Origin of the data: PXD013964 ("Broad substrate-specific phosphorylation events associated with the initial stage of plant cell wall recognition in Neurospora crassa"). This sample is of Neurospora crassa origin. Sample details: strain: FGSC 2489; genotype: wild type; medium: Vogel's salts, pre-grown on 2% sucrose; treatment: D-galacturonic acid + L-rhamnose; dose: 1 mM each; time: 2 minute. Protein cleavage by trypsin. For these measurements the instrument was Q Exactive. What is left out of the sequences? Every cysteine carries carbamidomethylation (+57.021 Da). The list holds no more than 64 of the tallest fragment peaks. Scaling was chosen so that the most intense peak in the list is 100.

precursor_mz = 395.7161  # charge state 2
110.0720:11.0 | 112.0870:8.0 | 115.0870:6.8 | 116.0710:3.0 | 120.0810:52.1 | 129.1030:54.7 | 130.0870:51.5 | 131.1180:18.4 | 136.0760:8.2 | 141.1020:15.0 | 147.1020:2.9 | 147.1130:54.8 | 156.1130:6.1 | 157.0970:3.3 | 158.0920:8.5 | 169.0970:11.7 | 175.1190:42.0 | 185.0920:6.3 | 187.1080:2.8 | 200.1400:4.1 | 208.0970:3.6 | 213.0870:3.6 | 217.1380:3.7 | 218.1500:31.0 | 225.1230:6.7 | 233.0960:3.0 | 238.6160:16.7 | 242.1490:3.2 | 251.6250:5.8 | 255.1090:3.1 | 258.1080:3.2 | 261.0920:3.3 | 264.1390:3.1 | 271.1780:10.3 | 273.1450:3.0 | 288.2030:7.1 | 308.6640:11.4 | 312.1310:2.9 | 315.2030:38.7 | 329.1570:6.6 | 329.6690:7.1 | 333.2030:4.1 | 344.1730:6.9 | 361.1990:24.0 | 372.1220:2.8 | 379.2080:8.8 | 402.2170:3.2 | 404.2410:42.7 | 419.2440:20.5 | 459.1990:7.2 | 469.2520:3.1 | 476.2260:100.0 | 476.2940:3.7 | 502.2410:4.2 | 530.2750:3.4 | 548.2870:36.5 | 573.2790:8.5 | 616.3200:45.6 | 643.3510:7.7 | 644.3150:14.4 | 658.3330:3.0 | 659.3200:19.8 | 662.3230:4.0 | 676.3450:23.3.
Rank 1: MTSRPAK (prob. 75%)
Neutral mass: 789.418 Da
Ion assignments:
112.0870: imm(R-NH3)
129.1030: y1-H2O
130.0870: y1-NH3
147.1130: y1
200.1400: y2-H2O
218.1500: y2
233.0960: b2
238.6160: b4^2+
315.2030: y3
459.1990: b4-NH3
476.2260: b4
573.2790: b5
616.3200: a6
644.3150: b6